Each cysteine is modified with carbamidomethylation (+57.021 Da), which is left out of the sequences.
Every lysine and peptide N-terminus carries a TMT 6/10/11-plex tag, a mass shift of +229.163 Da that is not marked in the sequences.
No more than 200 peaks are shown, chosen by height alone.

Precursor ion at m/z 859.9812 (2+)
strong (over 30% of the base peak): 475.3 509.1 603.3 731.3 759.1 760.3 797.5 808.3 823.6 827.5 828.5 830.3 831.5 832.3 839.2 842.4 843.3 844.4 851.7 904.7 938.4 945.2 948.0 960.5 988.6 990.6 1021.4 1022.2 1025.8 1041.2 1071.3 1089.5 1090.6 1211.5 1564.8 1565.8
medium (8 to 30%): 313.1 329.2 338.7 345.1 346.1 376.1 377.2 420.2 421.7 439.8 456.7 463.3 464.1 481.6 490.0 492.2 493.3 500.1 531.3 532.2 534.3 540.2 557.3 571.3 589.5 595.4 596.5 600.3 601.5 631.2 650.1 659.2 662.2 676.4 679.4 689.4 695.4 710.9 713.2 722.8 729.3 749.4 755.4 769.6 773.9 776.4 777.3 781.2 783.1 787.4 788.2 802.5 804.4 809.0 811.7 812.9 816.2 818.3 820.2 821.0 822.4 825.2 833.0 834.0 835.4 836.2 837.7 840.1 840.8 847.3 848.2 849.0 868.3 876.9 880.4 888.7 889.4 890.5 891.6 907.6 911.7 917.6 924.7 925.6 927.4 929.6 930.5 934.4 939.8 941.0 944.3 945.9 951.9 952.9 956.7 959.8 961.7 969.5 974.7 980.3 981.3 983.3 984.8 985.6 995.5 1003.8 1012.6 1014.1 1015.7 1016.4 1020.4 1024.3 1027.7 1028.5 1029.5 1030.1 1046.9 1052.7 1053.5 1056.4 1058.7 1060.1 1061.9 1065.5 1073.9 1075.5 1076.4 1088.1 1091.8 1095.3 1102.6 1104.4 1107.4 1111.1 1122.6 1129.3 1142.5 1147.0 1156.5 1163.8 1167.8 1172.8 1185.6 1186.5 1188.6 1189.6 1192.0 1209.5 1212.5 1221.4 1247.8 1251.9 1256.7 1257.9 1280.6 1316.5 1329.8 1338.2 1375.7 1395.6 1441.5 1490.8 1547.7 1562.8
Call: DWVEALNQASK (probable)
Modifications: only the fixed ones
Chemical formula: C71[13C]8H125N17[15N]2O23
Intensity explained: 11%
Bond coverage: 10 of 10
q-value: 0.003
Neutral mass: 1717.948 Da
Annotated peaks: 376.1 y1, 463.3 y2, 534.3 y3, 662.2 y4, 776.4 y5, 889.4 y6, 960.5 y7, 1089.5 y8, 1188.6 y9, 345.1 b1, 531.3 b2, 759.1 b4, 830.3 b5, 1185.6 b8, 851.7 p-17^2, 532.2 b2 13C, 1186.5 b8 13C

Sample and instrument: Sample from Homo sapiens. Enzyme: trypsin. Precursors were fragmented using CID; instrument: Orbitrap Fusion. MS2 resolution: low (0.5 m/z tolerance).